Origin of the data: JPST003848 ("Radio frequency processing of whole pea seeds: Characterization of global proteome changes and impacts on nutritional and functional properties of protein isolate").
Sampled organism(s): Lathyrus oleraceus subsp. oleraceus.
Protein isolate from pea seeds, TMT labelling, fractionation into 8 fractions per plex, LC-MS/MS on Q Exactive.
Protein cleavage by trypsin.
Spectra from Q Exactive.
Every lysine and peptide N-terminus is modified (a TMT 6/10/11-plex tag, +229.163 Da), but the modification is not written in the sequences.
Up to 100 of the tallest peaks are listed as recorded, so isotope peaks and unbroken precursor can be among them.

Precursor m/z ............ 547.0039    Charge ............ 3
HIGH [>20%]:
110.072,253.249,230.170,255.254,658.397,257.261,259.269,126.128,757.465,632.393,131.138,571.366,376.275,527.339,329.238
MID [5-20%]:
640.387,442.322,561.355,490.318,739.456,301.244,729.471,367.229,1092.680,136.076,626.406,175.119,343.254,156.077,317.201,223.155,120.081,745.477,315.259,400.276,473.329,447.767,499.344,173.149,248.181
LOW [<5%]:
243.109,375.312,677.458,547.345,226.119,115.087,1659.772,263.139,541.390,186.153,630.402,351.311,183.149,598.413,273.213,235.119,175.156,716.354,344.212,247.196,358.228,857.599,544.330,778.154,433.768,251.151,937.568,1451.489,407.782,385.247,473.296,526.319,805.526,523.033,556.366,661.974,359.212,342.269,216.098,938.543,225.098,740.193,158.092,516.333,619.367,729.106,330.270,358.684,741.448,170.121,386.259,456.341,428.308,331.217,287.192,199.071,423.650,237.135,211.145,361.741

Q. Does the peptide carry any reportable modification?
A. No reportable modification.

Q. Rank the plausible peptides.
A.
1) VLESVHIAANK (near certain)

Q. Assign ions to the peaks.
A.
376.275  y1 +K
490.318  y2 +N
561.355  y3 +A
632.393  y4 +A
745.477  y5 +I
329.238  b1 +V
442.322  b2 +L
571.366  b3 +E
658.397  b4 +S
757.465  b5 +V
447.767  b6(2+) +H
473.296  y2-17
544.330  y3-17
640.387  b4-18
739.456  b5-18
301.244  a1
630.402  a4
729.471  a5
110.072  immonium H
230.170  tag ion
126.128  tag reporter
131.138  tag reporter